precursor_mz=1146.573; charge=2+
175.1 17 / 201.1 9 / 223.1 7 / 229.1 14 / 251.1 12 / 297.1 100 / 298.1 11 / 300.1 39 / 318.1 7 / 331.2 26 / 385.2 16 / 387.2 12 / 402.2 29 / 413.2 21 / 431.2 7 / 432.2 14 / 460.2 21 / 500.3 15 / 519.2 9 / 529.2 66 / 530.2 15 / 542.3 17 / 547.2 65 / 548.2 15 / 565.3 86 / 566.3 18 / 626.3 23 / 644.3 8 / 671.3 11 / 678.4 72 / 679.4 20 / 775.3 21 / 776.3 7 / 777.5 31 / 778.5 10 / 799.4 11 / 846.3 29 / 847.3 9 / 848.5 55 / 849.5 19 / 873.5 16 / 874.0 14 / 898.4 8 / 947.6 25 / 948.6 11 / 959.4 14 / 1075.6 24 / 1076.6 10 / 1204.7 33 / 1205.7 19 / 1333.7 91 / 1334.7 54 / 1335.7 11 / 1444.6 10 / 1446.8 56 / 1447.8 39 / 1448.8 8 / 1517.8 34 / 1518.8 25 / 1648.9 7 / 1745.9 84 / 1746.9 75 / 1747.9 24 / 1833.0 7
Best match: no peptide assigned

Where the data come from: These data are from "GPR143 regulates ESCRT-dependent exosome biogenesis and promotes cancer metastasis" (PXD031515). The analysed material came from Homo sapiens. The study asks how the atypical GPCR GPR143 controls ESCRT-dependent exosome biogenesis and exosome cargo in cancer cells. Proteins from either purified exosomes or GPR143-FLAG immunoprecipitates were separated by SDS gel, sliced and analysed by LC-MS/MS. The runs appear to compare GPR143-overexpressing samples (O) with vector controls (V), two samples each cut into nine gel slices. The spectra were recorded on Q Exactive. Fragments were measured at unit resolution, so match them within 0.5 m/z.